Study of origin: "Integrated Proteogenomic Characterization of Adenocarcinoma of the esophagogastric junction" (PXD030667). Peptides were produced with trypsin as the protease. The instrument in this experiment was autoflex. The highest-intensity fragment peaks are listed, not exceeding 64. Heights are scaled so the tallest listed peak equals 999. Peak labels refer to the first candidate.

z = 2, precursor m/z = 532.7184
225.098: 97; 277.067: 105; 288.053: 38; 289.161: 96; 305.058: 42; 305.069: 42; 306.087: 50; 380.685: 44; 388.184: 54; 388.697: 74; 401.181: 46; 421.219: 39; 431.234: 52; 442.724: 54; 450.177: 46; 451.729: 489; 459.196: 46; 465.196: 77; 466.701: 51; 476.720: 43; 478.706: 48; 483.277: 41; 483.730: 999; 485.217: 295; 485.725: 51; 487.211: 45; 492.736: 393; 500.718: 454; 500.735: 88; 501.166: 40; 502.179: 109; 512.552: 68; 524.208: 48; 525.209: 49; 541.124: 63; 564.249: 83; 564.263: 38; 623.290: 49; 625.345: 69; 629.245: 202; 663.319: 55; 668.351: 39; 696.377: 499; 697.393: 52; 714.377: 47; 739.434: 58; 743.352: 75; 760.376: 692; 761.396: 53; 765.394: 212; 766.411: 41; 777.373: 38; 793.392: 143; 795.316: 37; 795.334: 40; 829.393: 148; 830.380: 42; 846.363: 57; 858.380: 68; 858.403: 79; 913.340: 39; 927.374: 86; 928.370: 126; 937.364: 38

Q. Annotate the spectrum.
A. 289.161: y2 +NR | 564.249: y4 +QM[Oxidation] | 663.319: y5 +V | 760.376: y6 +P | 380.685: y6++ | 927.374: y7 +S[Phospho] | 305.069: b2 +HS[Phospho] | 629.245: b5 +PVQ | 696.377: y6-CH4SO | 743.352: y6-NH3 | 829.393: y7-H3PO4 | 277.067: a2 | 483.730: p-H3PO4++ | 500.718: p-CH4SO++ | 524.208: p-NH3++

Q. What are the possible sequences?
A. HS[Phospho]PVQM[Oxidation]NR, probability 99%

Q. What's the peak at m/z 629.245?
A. m/z: 629.245 | Ion: b5 | Description: the first 5 residues (HSPVQ), charge 1+

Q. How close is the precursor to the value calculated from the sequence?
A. Expected m/z 532.7208; deviation -4.5 ppm.

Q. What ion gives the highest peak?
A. You are looking at p-H3PO4++ at m/z 483.730, which corresponds to the whole peptide after loss of phosphoric acid.